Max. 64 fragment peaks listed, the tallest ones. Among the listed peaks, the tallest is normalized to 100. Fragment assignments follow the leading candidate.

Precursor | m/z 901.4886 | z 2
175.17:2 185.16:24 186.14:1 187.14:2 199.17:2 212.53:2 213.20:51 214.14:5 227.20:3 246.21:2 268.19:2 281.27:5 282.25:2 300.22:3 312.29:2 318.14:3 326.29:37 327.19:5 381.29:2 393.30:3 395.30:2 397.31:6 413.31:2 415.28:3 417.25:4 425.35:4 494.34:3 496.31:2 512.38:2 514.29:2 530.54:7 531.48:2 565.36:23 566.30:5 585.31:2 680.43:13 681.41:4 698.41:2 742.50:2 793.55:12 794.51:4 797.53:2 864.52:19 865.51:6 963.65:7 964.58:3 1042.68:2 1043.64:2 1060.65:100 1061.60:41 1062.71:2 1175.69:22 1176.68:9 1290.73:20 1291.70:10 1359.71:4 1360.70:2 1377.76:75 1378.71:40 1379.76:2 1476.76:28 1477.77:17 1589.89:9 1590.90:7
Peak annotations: 175.17 [y1 +R], 246.21 [y2 +A], 393.30 [y3 +F], 494.34 [y4 +T], 565.36 [y5 +A], 680.43 [y6 +D], 793.55 [y7 +L], 864.52 [y8 +A], 963.65 [y9 +V], 1060.65 [y10 +P], 1175.69 [y11 +D], 1290.73 [y12 +D], 1377.76 [y13 +S], 1476.76 [y14 +V], 1589.89 [y15 +L], 213.20 [b2 +VL], 326.29 [b3 +L], 425.35 [b4 +V], 512.38 [b5 +S], 742.50 [b7 +DD], 1042.68 [y10-H2O], 1043.64 [y10-NH3], 1359.71 [y13-H2O], 185.16 [a2], 397.31 [a4], 566.30 [y5 isotope], 681.41 [y6 isotope], 794.51 [y7 isotope], 865.51 [y8 isotope], 964.58 [y9 isotope], 1061.60 [y10 isotope], 1176.68 [y11 isotope], 1291.70 [y12 isotope], 1378.71 [y13 isotope], 1477.77 [y14 isotope], 1590.90 [y15 isotope]
ID: VLLVSDDPVALDATFAR, probability 99%
Modified residues: none; Elemental formula: C81H132N20O26; Calculated mass: 1800.9622 Da; Explained intensity: 89%; Bonds covered: 15 of 16; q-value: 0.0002

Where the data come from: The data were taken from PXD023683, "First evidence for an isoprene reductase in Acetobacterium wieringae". Recorded for this sample: organism: enrichment culture (Acetobacterium wieringae and Comamonas sp.); material: cells; medium: H2/bicarbonate minimal medium; treatment: isoprene; time: 10 days. Protease: trypsin. Setup: Orbitrap Fusion Lumos, HCD. Fragment m/z values are accurate only to about 0.5.